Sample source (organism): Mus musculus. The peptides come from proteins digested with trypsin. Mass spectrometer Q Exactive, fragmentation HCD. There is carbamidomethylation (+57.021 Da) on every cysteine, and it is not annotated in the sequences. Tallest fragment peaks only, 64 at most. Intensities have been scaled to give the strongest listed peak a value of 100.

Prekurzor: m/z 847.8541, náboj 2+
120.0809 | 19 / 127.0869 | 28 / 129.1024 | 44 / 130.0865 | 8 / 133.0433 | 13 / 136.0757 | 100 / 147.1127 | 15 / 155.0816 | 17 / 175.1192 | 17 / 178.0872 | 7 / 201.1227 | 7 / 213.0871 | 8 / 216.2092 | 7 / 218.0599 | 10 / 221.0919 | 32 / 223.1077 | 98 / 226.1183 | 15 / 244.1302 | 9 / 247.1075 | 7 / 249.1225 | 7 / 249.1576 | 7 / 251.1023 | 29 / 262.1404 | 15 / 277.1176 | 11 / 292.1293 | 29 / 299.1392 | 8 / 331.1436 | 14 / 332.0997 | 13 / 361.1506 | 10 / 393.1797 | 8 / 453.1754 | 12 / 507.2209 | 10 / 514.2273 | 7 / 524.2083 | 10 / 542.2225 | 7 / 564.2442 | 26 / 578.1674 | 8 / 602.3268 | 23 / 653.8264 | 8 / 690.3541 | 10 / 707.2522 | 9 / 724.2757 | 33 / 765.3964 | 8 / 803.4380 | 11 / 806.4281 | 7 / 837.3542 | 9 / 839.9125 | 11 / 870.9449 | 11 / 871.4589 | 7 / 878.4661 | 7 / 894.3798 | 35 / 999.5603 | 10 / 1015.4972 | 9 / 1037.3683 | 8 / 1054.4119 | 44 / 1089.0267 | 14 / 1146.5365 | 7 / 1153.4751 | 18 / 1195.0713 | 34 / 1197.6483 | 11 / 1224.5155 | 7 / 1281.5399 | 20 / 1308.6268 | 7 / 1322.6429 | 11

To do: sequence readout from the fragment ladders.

The precursor, m/z 847.8541 with charge state 2+, has neutral mass 1693.694 Da.

From the C-terminus, the y series, with water plus one proton (19.018) as its origin:
y1 147.1127: +128.0949 = K
y2 262.1404: +115.0277 = D
y3 393.1797: +131.0393 = M
y4 507.2209: +114.0412 = N
y5 564.2442: +57.0233 = G
y6 724.2757: +160.0315 = C(+57.02)
y7 837.3542: +113.0785 = L/I
y8 894.3798: +57.0256 = G
y9 1054.4119: +160.0321 = C(+57.02)
y10 1153.4751: +99.0632 = V
y11 1224.5155: +71.0404 = A
y12 1281.5399: +57.0244 = G
Remainder from the last y ion to MH+: 413.16 = an open gap

b-ion series, N-terminus onward, starting at 1.007 (a proton):
b2 251.1023: +250.0950 = maybe S + Y; order not shown
b ion 542.2225: +291.1202 = maybe Q + Y; order not shown

Across the two ladders, b 251.1023 to the complement of y 1281.5399: 163.07 = Y

Sequence with mass gaps: {250.0950}YGAVCGLCGNMDK. Any L could be I.

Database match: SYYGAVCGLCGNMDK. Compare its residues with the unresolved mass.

SY accounts for the 250.0950 gap (calc. 250.095).
Peptide mass: 1693.690 Da (calculated).

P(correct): 0.99
Fragment matches: 136.0757 Imm-Y, 223.1077 a2+, 1054.4119 y9+, 129.1024 y1-H2O+, 894.3798 y8+, 724.2757 y6+, 221.0919 int YG, 292.1293 int YGA, 251.1023 b2+, 564.2442 y5+, 1281.5399 y12+, 1153.4751 y10+, 262.1404 y2+, 147.1127 y1+, 331.1436 int AVC, 332.0997 int CGN, 133.0433 Imm-C(cam), 453.1754 b4-H2O+, 507.2209 y4+, 218.0599 int CG, 524.2083 b5-H2O+, 707.2522 y6-NH3+, 837.3542 y7+, 244.1302 y2-H2O+, 130.0865 y1-NH3+, 393.1797 y3+, 514.2273 a5+, 542.2225 b5+, 1224.5155 y11+